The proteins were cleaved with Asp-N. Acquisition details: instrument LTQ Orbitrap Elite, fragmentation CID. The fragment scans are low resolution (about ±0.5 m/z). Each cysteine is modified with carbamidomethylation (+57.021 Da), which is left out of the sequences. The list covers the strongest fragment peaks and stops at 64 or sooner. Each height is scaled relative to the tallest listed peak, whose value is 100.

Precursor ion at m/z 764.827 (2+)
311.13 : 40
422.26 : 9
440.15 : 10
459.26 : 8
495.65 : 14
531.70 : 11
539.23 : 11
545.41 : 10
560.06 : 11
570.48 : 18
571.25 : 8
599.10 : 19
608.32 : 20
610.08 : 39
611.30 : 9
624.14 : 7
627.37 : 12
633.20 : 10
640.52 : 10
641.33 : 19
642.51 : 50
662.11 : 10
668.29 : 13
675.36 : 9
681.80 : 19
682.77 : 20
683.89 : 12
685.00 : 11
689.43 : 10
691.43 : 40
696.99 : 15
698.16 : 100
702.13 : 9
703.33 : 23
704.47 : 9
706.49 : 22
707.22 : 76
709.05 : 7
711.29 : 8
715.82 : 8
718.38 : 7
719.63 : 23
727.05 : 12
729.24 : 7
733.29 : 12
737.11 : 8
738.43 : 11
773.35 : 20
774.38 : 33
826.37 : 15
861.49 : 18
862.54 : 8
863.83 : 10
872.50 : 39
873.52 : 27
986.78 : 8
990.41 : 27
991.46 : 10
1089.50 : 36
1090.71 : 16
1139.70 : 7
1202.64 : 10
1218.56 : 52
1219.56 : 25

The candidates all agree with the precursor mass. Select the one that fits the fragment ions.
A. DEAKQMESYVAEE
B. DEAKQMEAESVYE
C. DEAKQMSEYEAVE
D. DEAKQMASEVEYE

D

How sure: 99%
Ion assignments: 311.13 -> y(2); 440.15 -> y(3); 539.23 -> y(4); 545.41 -> b(10)^2+; 610.08 -> b(11)^2+; 668.29 -> y(5); 675.36 -> a(6); 691.43 -> b(12)^2+; 703.33 -> b(6); 704.47 -> b(6) isotope; 707.22 -> y(12)^2+; 774.38 -> b(7); 826.37 -> y(7); 861.49 -> b(8); 862.54 -> b(8) isotope; 990.41 -> b(9); 991.46 -> b(9) isotope; 1089.50 -> b(10); 1218.56 -> b(11); 1219.56 -> b(11) isotope